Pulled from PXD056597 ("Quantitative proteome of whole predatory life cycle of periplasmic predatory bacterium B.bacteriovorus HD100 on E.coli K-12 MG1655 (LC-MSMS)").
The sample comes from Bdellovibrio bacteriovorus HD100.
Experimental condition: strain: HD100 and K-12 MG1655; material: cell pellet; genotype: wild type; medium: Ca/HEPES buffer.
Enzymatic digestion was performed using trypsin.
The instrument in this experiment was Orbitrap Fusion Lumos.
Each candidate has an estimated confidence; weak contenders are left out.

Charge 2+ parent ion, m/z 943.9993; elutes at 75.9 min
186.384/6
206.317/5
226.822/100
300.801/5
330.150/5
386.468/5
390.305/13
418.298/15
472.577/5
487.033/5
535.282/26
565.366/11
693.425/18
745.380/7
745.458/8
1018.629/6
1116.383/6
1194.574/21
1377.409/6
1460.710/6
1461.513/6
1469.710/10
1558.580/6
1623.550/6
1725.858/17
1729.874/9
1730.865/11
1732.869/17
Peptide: (+304.21)-LFQPFTQADATSTR
Reliability: 90%
Modifications: a TMTpro tag on the N-terminus | Elemental formula: C78[13C]7H132N20[15N]2O26 | Theoretical neutral mass: 1885.9859 Da | Mass error: -1.0 ppm | Share of listed intensity explained: 31% | Bonds covered: 4 of 13 | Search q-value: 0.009 | Source protein: histidine kinase (Bd1828, Q6MM20) | Position in protein: 521-534
Explained peaks:
y5: 535.28
y11: 1194.57
b3: 693.43
b1: 418.30
a1: 390.31
b2: 565.37
y13: 1469.71